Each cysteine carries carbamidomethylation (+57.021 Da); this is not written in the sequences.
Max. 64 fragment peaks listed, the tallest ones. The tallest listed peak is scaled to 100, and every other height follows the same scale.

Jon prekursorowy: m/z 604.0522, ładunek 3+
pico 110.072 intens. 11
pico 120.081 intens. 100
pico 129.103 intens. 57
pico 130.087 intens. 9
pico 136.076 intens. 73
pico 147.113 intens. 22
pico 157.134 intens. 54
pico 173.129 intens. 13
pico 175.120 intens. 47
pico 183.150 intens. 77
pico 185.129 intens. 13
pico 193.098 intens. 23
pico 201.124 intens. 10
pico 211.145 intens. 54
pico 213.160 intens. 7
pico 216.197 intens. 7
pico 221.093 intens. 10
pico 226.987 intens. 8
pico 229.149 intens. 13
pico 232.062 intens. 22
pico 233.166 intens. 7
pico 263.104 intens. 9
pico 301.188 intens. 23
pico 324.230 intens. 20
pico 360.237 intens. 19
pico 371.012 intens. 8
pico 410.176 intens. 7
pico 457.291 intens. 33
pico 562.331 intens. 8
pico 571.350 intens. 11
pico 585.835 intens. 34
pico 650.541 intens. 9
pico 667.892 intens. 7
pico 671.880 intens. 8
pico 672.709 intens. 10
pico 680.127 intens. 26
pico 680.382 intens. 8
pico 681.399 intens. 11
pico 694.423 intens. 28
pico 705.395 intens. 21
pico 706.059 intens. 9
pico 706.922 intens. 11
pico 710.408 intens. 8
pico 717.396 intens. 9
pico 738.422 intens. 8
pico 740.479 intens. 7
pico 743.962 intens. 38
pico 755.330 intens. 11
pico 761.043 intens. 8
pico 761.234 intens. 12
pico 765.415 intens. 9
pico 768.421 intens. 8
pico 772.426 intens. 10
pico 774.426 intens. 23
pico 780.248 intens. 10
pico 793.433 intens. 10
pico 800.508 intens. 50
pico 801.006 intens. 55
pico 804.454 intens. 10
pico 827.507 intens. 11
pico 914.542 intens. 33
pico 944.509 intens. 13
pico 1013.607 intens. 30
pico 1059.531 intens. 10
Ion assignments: y1 +R = 175.120, y6 = 740.479, y7 +S = 827.507, y8 +S = 914.542, y9 +V = 1013.607, y10++ +K = 571.350, y12++ +FV = 694.423, y13++ +V = 743.962, y14++ +I = 800.508, b2 +PI = 211.145, b3 +I = 324.230, a2 = 183.150, imm(F) = 120.081, y14++ isotope = 801.006
Suggested sequence: PIIVFVKVSSPKVLQR
Estimated confidence: 99%
Other contenders: none
Molecular formula: C86H148N22O20; Calculated mass: 1809.1240 Da; Matched intensity: 42%; Protein: Voltage-dependent L-type calcium channel subunit beta-3 (CACNB3, P54284); Location: 287-302; Organism: Homo sapiens; Observed mass: 1809.135 Da

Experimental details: Taxonomy: Homo sapiens. The peptide ions were fragmented by HCD.